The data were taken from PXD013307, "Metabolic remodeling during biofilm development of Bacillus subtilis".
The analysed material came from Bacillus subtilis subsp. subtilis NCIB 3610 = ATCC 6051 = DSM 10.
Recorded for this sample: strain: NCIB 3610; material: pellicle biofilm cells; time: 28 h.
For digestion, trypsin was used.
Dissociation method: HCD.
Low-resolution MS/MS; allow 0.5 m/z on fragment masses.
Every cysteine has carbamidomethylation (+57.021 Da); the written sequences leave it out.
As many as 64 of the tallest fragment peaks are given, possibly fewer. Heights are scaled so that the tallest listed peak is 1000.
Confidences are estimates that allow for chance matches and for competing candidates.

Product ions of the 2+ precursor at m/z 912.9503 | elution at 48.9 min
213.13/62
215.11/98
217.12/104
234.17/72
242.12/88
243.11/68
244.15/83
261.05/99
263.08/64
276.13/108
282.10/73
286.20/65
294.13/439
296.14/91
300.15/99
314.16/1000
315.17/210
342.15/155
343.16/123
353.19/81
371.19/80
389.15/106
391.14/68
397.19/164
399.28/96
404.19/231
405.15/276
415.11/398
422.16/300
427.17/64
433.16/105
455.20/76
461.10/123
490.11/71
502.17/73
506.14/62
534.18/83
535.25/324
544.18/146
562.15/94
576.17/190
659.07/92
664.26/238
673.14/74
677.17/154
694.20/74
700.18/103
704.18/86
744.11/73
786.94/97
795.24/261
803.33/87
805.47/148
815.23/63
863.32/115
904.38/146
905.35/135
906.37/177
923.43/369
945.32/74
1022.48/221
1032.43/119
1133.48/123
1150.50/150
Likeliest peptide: LAEIPDEIEAAEFYSK
Certainty: very strong
PTMs: none
Calculated monoisotopic mass: 1823.8829 Da
Share of listed intensity explained: 23%
Backbone bonds with an ion: 8 of 15
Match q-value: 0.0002
Measured neutral mass: 1823.886 Da
Residues the ladder does not order: L1-E3, P5-E9, S15-K16
Assignments:
217.12,y(2)-17
234.17,y(2)
286.20,a(3)
296.14,b(3)-18
314.16,b(3)
397.19,y(3)
399.28,a(4)
427.17,b(4)
506.14,b(5)-18
544.18,y(4)
673.14,y(5)
744.11,y(6)
815.23,y(7)
863.32,b(8)-18